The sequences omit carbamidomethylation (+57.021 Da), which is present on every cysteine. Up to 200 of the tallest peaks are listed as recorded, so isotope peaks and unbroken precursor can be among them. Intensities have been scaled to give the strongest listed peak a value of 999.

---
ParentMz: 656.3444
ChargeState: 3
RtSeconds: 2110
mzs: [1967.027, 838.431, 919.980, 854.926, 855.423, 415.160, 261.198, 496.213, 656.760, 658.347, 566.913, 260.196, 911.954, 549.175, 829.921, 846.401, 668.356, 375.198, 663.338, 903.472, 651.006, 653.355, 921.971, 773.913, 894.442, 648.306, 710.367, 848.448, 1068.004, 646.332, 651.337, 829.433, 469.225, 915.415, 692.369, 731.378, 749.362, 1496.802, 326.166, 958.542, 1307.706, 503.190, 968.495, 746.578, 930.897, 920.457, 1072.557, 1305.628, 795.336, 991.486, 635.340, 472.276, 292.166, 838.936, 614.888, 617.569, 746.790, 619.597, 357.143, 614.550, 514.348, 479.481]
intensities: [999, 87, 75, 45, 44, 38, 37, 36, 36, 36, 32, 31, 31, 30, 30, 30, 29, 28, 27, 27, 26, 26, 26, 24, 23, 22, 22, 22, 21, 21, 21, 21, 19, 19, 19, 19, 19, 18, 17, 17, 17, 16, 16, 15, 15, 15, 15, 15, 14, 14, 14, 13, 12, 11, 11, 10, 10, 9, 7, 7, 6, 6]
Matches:
  KYELQSVKNNQYPDLK	99%
PTMs: none
Formula: C88H139N23O28
Calculated monoisotopic mass: 1966.0160 Da
Share of listed intensity explained: 62%
Species: Flavobacterium johnsoniae
Marked peaks: y2 (260.196) | b2 (292.166) | b6 2+ (375.198) | y4 (472.276) | y5 (635.340) | y11 2+ (653.355) | b11-NH3 2+ (658.347) | b6-H2O (731.378) | y13 2+ (773.913) | y14-H2O 2+ (829.433) | y14-NH3 2+ (829.921) | y14 2+ (838.431) | y14 2+ isotope (838.936) | b7 (848.448) | y15 2+ (919.980) | b8-H2O (958.542) | y8 (991.486) | b9-H2O (1072.557) | parent (1967.027)

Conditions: In terms of species, the sample is from Flavobacterium johnsoniae. The sample: medium: CYE medium. Protein digestion was performed with trypsin. The mass spectrometer was timsTOF Pro.